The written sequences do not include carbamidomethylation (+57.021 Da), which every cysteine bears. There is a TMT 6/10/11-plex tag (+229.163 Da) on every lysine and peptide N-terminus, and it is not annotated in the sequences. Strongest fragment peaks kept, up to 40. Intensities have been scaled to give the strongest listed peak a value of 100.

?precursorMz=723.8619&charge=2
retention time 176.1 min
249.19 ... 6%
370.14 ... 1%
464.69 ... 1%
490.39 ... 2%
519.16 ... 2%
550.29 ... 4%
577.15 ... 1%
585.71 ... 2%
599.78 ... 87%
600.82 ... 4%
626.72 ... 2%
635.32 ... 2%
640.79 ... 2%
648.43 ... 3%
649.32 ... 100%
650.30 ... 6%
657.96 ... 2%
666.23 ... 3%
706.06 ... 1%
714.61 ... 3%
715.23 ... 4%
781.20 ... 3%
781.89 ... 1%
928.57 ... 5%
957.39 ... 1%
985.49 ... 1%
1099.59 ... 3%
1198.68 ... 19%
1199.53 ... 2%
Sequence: FICMFGNVVM
Confidence: 99%
Modified residues: only the fixed ones | Intensity explained: 54% | Cleavages seen: 6 of 9 | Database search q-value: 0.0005 | Source protein: Pyruvate, phosphate dikinase (PPDK, A0SNX6) | Stretches of unproven order: F1-I2, C3-M4, V9-M10
Fragment ions: 249.19 = y2; 490.39 = b2; 648.43 = y6-H2O; 649.32 = y6-NH3; 666.23 = y6; 781.20 = b4; 928.57 = b5; 985.49 = b6; 1099.59 = b7; 1198.68 = b8; 1199.53 = b8 isotope

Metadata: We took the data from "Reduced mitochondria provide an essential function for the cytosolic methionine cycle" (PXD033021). In terms of species, the sample is from Paratrimastix pyriformis. The sample: material: cells; tmt channels: differential centrifugation subcellular fractions (LOPIT). The digest was prepared with trypsin. For these measurements the instrument was Orbitrap Fusion and fragmentation was done by CID. MS2 resolution: low (0.5 m/z tolerance).